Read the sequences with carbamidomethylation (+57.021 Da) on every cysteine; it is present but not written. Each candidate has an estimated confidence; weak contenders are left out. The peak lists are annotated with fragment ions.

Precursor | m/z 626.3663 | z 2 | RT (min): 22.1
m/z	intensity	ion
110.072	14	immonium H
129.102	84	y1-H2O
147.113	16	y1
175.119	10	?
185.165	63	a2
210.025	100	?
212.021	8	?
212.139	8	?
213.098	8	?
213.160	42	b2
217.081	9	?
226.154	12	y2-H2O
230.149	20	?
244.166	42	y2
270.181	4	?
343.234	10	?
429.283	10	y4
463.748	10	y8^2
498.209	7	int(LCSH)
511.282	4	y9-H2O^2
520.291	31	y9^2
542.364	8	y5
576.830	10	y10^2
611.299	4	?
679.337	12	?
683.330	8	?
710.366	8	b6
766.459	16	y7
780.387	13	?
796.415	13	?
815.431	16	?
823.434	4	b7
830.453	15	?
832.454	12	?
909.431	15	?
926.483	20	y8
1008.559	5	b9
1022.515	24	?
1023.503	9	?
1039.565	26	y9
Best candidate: VILCSHLGKPK (0.99)
Modified residues: only the fixed ones
Precursor error: +0.9 ppm
Cleavages seen: 8 of 10
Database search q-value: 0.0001
Measured neutral mass: 1250.718 Da

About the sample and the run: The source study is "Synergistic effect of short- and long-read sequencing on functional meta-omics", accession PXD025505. Proteins were proteolysed with trypsin. The spectra were recorded on Q Exactive HF.